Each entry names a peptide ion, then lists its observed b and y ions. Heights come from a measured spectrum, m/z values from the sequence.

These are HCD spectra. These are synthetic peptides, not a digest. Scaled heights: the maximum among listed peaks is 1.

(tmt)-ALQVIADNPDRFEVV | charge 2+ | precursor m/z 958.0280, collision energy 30
217.15 0.03 <y(2)>;
301.21 0.35 <b(1)>;
414.29 0.35 <b(2)>;
542.35 0.45 <b(3)>;
641.42 0.44 <b(4)>;
649.37 0.47 <y(5)>;
711.90 0.17 <b(11)++>;
754.50 0.33 <b(5)>;
785.43 0.05 <b(12)++>;
825.54 0.16 <b(6)>;
849.95 0.57 <b(13)++>;
861.45 0.16 <y(7)>;
899.49 0.52 <b(14)++>;
940.57 0.93 <b(7)>;
975.49 1.00 <y(8)>;
1054.61 0.19 <b(8)>;
1090.52 0.09 <y(9)>;
1161.55 0.17 <y(10)>;
1266.69 0.16 <b(10)>;
1274.64 0.20 <y(11)>;
1373.71 0.14 <y(12)>;
1501.76 0.09 <y(13)>;
1614.85 0.05 <y(14)>

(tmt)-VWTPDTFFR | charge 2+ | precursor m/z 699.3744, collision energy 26
175.12 0.19 <y(1)>;
322.19 0.03 <y(2)>;
329.24 0.56 <b(1)>;
469.26 0.02 <y(3)>;
515.32 0.15 <b(2)>;
570.30 1.00 <y(4)>;
616.37 0.24 <b(3)>;
782.38 0.18 <y(6)>;
828.45 0.90 <b(5)>;
883.43 0.15 <y(7)>;
929.49 0.11 <b(6)>;
1069.51 0.56 <y(8)>;
1076.56 0.14 <b(7)>;
1223.63 0.13 <b(8)>

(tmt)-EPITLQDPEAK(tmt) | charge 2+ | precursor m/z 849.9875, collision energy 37
359.21 0.53 <b(1)>;
376.28 0.18 <y(1)>;
447.31 0.19 <y(2)>;
456.27 0.09 <b(2)>;
569.35 0.11 <b(3)>;
576.36 0.03 <y(3)>;
670.40 0.13 <b(4)>;
670.88 0.01 <y(10)++>;
673.41 1.00 <y(4)>;
783.48 0.07 <b(5)>;
788.44 0.10 <y(5)>;
911.54 0.05 <b(6)>;
916.49 0.06 <y(6)>;
1026.57 0.24 <b(7)>;
1029.58 0.05 <y(7)>;
1130.63 0.05 <y(8)>;
1252.66 0.02 <b(9)>;
1323.70 0.02 <b(10)>;
1340.76 0.09 <y(10)>

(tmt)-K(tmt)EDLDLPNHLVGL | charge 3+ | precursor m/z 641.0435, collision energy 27
189.12 0.04 <y(2)>;
288.19 0.04 <y(3)>;
358.74 0.02 <b(2)++>;
401.28 0.04 <y(4)>;
416.25 0.20 <b(3)++>;
472.79 0.02 <b(4)++>;
530.31 0.47 <b(5)++>;
538.33 0.04 <y(5)>;
586.85 0.29 <b(6)++>;
692.40 1.00 <b(8)++>;
760.93 0.27 <b(9)++>;
817.47 0.04 <b(10)++>;
1172.69 0.02 <b(6)>

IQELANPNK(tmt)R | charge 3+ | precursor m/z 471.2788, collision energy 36
175.12 0.42 <y(1)>;
242.15 0.12 <b(2)>;
371.19 0.04 <b(3)>;
372.24 0.26 <y(4)++>;
429.26 0.14 <y(5)++>;
464.78 0.32 <y(6)++>;
521.32 0.50 <y(7)++>;
585.84 1.00 <y(8)++>;
649.87 0.35 <y(9)++>;
743.47 0.08 <y(4)>;
857.52 0.04 <y(5)>;
928.55 0.07 <y(6)>

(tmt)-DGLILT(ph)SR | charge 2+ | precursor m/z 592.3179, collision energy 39
175.12 0.74 <y(1)>;
262.15 0.49 <y(2)>;
345.20 0.62 <b(1)>;
402.22 0.21 <b(2)>;
515.30 1.00 <b(3)>;
628.39 0.86 <b(4)>;
741.47 0.82 <b(5)>

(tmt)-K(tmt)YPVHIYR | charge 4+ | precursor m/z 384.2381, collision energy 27
175.12 0.07 <y(1)>;
226.14 0.02 <y(3)++>;
294.22 0.09 <b(1)++>;
294.67 0.29 <y(4)++>;
338.18 0.27 <y(2)>;
361.90 0.09 <b(5)+++>;
375.75 0.81 <b(2)++>;
392.73 0.02 <y(6)++>;
424.28 0.09 <b(3)++>;
451.27 0.52 <y(3)>;
473.81 1.00 <b(4)++>;
542.34 0.15 <b(5)++>;
588.33 0.27 <y(4)>;
687.39 0.02 <y(5)>;
784.45 0.01 <y(6)>

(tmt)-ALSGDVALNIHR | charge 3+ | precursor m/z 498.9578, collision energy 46
175.12 0.29 <y(1)>;
301.21 0.25 <b(1)>;
312.18 0.10 <y(2)>;
414.29 0.18 <b(2)>;
425.26 0.06 <y(3)>;
501.32 0.11 <b(3)>;
539.30 0.17 <y(4)>;
558.34 0.13 <b(4)>;
652.39 0.12 <y(5)>;
673.37 1.00 <b(5)>;
723.43 0.10 <y(6)>;
772.44 0.10 <b(6)>;
843.48 0.04 <b(7)>

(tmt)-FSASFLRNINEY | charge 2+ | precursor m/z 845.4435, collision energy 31
182.08 0.02 <y(1)>;
311.12 0.02 <y(2)>;
377.24 0.44 <b(1)>;
425.17 0.06 <y(3)>;
464.27 0.21 <b(2)>;
519.80 0.27 <b(7)++>;
535.31 0.20 <b(3)>;
576.82 0.21 <b(8)++>;
622.34 0.23 <b(4)>;
633.36 0.14 <b(9)++>;
652.29 0.01 <y(5)>;
690.39 0.38 <b(10)++>;
754.91 1.00 <b(11)++>;
769.41 0.42 <b(5)>;
808.39 0.10 <y(6)>;
882.49 0.29 <b(6)>;
921.48 0.08 <y(7)>;
1038.59 0.04 <b(7)>;
1068.55 0.06 <y(8)>;
1152.64 0.02 <b(8)>;
1155.58 0.18 <y(9)>;
1226.62 0.18 <y(10)>;
1265.72 0.04 <b(9)>;
1313.65 0.52 <y(11)>;
1379.76 0.03 <b(10)>

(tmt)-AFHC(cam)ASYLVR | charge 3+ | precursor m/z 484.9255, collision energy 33
175.12 0.40 <y(1)>;
274.19 0.08 <y(2)>;
293.17 0.34 <b(3)++>;
301.21 0.24 <b(1)>;
373.19 0.43 <b(4)++>;
387.27 0.20 <y(3)>;
408.70 0.16 <b(5)++>;
434.72 0.05 <y(7)++>;
448.28 1.00 <b(2)>;
452.22 0.15 <b(6)++>;
503.25 0.07 <y(8)++>;
550.33 0.25 <y(4)>;
585.33 0.57 <b(3)>;
637.37 0.74 <y(5)>;
708.40 0.73 <y(6)>;
868.43 0.45 <y(7)>